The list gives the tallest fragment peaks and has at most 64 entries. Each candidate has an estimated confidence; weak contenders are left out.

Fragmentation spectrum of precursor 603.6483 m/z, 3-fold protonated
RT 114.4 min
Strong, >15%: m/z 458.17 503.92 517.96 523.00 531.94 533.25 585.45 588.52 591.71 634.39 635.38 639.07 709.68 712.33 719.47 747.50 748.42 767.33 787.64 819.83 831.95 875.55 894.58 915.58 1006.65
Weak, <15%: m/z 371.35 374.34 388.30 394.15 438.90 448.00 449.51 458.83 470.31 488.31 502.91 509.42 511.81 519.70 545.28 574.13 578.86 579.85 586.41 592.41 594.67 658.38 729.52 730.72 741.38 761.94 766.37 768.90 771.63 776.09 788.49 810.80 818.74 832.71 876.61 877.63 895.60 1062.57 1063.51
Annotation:
533.25,y5
634.39,y6
747.50,y7
374.34,y7 2+
894.58,y8
448.00,y8 2+
511.81,y9 2+
761.94,y13 2+
545.28,b4
658.38,b5
915.58,b7
458.17,b7 2+
1062.57,b8
531.94,b8 2+
588.52,b9 2+
639.07,b10 2+
831.95,b14 2+
523.00,b8-H2O 2+
388.30,a3
787.64,b13-H2O 2+ or b6
635.38,y6 isotope
748.42,y7 isotope
895.60,y8 isotope
Top candidate: (cam)-TKEEIEQFLTDSLAK
How sure: low
Other contenders: TK(cam)EEIEQFLTDSLAK (very low)
Precursor neutral mass: 1807.923 Da

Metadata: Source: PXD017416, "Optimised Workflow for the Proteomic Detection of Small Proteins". The origin of the sample is Bacillus subtilis subsp. subtilis str. 168. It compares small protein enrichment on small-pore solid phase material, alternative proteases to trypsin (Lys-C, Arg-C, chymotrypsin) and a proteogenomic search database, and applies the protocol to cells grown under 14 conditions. Recorded for this sample: strain: 168 trp+; material: cells; extract: trypsin digest; method: LTQ Orbitrap Elite, CID. Digestion was done with trypsin. Fragmentation by CID. Fragment masses are of low resolution, good to about 0.5 m/z.